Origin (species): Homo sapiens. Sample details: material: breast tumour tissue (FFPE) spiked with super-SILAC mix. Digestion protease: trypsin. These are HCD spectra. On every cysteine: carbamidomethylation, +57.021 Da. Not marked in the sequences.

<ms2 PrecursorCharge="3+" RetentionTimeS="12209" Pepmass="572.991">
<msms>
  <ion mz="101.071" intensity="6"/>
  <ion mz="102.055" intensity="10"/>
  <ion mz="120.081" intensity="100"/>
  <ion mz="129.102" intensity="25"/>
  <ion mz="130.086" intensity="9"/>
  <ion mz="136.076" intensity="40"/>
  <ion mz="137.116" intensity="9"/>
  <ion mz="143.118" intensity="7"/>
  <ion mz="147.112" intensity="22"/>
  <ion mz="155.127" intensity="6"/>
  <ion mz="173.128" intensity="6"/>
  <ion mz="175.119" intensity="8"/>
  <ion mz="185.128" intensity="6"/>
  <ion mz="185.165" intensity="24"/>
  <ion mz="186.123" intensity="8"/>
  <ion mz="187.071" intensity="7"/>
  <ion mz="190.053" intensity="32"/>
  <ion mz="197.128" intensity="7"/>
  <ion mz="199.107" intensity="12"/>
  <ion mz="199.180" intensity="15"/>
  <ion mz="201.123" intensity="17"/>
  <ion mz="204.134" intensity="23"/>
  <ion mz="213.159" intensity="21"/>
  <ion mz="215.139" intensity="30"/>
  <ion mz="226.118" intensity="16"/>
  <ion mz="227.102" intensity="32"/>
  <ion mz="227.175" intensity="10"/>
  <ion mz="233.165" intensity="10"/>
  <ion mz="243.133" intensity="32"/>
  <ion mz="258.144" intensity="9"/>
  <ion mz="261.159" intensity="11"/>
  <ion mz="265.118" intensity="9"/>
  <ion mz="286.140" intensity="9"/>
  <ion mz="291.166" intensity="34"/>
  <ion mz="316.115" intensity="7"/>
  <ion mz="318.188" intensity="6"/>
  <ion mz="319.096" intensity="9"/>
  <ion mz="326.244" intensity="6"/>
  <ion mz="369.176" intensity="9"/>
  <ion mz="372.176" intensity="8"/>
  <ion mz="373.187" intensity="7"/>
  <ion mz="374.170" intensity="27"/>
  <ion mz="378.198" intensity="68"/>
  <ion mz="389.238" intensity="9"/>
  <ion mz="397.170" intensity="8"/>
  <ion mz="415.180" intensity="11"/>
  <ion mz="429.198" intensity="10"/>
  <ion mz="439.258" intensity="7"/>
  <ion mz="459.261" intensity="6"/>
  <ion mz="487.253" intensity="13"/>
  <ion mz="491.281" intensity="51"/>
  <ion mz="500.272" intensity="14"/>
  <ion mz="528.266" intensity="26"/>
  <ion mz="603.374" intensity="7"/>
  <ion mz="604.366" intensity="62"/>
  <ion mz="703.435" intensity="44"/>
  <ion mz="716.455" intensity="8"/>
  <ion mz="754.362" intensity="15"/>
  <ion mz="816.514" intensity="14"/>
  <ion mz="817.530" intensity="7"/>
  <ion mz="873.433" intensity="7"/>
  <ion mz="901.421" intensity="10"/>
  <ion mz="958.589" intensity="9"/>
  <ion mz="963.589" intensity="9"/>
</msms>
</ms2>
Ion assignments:
m/z 147.112: y1
m/z 204.134: y2
m/z 291.166: y3
m/z 378.198: y4
m/z 491.281: y5
m/z 604.366: y6
m/z 703.435: y7
m/z 816.514: y8
m/z 963.589: y9
m/z 243.133: b2
m/z 372.176: b3
m/z 429.198: b4
m/z 528.266: b5
m/z 129.102: y1-18
m/z 130.086: y1-17
m/z 186.123: y2-18
m/z 215.139: a2
m/z 500.272: a5
m/z 173.128: int IS-28
m/z 185.165: int LV-28
m/z 187.071: int EG
m/z 197.128: int VP
m/z 199.180: int LI-28
m/z 201.123: int IS
m/z 213.159: int LV
m/z 226.118: int PQ
m/z 227.175: int LI
m/z 233.165: int FL-28
m/z 261.159: int FL
m/z 286.140: int EGV
m/z 316.115: int EEG
m/z 326.244: int LVL
m/z 373.187: int PQF
m/z 415.180: int EEGV
m/z 101.071: imm(Q)
m/z 102.055: imm(E)
m/z 120.081: imm(F)
Best hit: IEEGVPQFLVLISSGK isolated at M+1
P(correct): 65%
Alternative assignments: IEEGVPQ[+0.9840]FLVLISSGK (confidence 25%)
The 1 Da shift has two readings: isotope or deamidation.
Source protein: Collagen alpha-3(VI) chain (COL6A3, P12111)
Organism: Homo sapiens
Neutral mass: 1715.951 Da (M+1 peak)